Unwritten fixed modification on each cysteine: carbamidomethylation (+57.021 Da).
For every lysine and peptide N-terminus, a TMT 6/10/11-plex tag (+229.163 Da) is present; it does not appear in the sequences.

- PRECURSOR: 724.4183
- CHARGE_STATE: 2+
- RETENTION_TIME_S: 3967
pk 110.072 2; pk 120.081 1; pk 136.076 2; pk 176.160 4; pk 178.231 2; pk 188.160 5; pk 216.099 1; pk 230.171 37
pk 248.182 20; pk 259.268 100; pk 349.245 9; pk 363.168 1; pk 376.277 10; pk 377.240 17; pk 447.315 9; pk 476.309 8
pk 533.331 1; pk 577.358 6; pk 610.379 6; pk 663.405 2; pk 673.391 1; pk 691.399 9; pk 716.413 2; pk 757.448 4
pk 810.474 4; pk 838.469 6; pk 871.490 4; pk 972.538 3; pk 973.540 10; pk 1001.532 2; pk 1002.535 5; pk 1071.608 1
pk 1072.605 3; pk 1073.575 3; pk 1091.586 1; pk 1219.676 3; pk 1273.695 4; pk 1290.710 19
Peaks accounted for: 376.277 = y1 +K, 447.315 = y2 +A, 610.379 = y3 +Y, 757.448 = y4 +F, 871.490 = y5 +N, 972.538 = y6 +T, 1071.608 = y7 +V, 377.240 = b1 +F, 476.309 = b2 +V, 577.358 = b3 +T, 691.399 = b4 +N, 838.469 = b5 +F, 1001.532 = b6 +Y, 673.391 = b4-H2O, 349.245 = a1, 663.405 = a4, 810.474 = a5, 973.540 = a6, 363.168 = internal-TNF, 120.081 = immonium F, 136.076 = immonium Y, 230.171 = intact tag
Possible identities:
* FVTNFYAK, probability 0.99
Theoretical neutral mass: 1446.8277 Da
Mass error: -3.9 ppm
Intensity explained: 47%
Cleavages seen: 7 of 7
Source protein: Nicotinate phosphoribosyltransferase (pncB, O32090)
Location: 407-414
Taxon: Bacillus subtilis
Precursor neutral mass: 1446.822 Da

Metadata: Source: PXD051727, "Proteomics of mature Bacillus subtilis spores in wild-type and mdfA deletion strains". Sampled organism(s): Bacillus subtilis PY79. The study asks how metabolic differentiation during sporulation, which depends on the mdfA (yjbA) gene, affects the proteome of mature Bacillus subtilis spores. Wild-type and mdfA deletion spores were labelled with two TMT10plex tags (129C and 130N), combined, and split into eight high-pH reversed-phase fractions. Experimental condition: strain: PY79; material: mature spores; extract: high pH reversed-phase peptide fraction; fraction: 8. The digest was prepared with trypsin. Instrument used: Orbitrap Fusion.